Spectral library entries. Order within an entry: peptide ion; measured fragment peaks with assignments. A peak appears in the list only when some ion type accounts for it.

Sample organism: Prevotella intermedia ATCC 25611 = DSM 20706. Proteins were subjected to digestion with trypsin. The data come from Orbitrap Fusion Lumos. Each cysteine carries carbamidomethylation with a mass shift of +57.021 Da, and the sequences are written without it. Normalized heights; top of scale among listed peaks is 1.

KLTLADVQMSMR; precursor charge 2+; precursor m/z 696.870
101.107 (0.05) <a1> / 104.053 (0.02) <immonium M> / 175.119 (0.06) <y1> / 185.128 (0.05) <internal-LA> / 187.144 (0.07) <internal-LT-CO>
214.191 (0.03) <a2> / 215.139 (0.05) <internal-LT> / 224.176 (0.06) <b2-H2O> / 225.160 (0.05) <b2-NH3> / 242.186 (0.15) <b2>
300.155 (0.02) <internal-LAD> / 306.159 (0.02) <y2> / 325.224 (0.02) <b3-H2O> / 326.207 (0.02) <b3-NH3> / 343.234 (0.07) <b3>
393.192 (0.04) <y3> / 401.203 (0.03) <internal-TLAD> / 428.323 (0.07) <a4> / 438.308 (0.02) <b4-H2O> / 456.318 (0.05) <b4>
499.360 (0.03) <a5> / 524.232 (0.06) <y4> / 527.356 (0.03) <b5> / 635.266 (0.02) <y5-NH3> / 642.382 (0.06) <b6>
652.291 (0.13) <y5> / 687.865 (0.12) <parent-H2O²⁺> / 741.450 (0.02) <b7> / 751.359 (0.31) <y6> / 866.386 (0.35) <y7>
869.510 (0.02) <b8> / 937.423 (0.61) <y8> / 1050.507 (0.36) <y9> / 1133.543 (0.06) <y10-H2O> / 1151.554 (1.00) <y10>
1246.629 (0.02) <y11-H2O> / 1264.638 (0.32) <y11>
Posterior probability: 0.99

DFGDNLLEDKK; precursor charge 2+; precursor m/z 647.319
120.080 (0.11) <immonium F> / 129.102 (0.07) <y1-H2O> / 130.086 (0.03) <y1-NH3> / 147.113 (0.07) <y1> / 235.107 (1.00) <a2>
244.129 (0.04) <internal-DK> / 257.198 (0.02) <y2-H2O> / 263.103 (0.16) <b2> / 275.208 (0.20) <y2> / 287.098 (0.04) <internal-GDN>
302.113 (0.02) <b3-H2O> / 320.124 (0.06) <b3> / 343.162 (0.02) <internal-DNL> / 372.223 (0.02) <y3-H2O> / 373.172 (0.02) <internal-EDK>
390.235 (0.12) <y3> / 400.184 (0.03) <internal-GDNL> / 430.247 (0.02) <y7²⁺> / 435.152 (0.02) <b4> / 487.759 (0.02) <y8²⁺>
501.268 (0.06) <y4-H2O> / 516.272 (0.11) <y9²⁺> / 519.277 (0.14) <y4> / 532.169 (0.04) <b5-NH3> / 549.194 (0.03) <b5>
581.296 (0.02) <y10-NH3²⁺> / 589.807 (0.10) <y10²⁺> / 632.361 (0.20) <y5> / 638.808 (0.05) <parent-NH3²⁺> / 645.254 (0.03) <b6-NH3>
662.278 (0.07) <b6> / 745.444 (0.10) <y6> / 842.459 (0.03) <y7-NH3> / 859.487 (0.14) <y7> / 974.514 (0.09) <y8>
1013.526 (0.04) <y9-H2O> / 1014.515 (0.07) <y9-NH3> / 1031.535 (0.53) <y9>
Posterior probability: 0.99

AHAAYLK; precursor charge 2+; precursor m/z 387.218
84.080 (0.32) <immonium K-NH3> / 86.096 (0.39) <immonium L/I> / 110.071 (0.48) <immonium H> / 129.102 (1.00) <y1-H2O> / 130.086 (0.36) <y1-NH3>
136.075 (0.33) <immonium Y> / 147.112 (0.45) <y1> / 181.108 (0.25) <a2> / 209.103 (0.69) <b2> / 242.187 (0.06) <y2-H2O>
260.197 (0.18) <y2> / 280.140 (0.21) <b3> / 306.144 (0.23) <internal-AAY> / 351.177 (0.14) <b4> / 351.700 (0.21) <y6²⁺>
419.230 (0.04) <internal-AAYL> / 423.261 (0.07) <y3> / 443.203 (0.14) <internal-HAAY> / 486.245 (0.07) <a5> / 514.241 (0.13) <b5>
565.334 (0.18) <y5>
Posterior probability: 0.99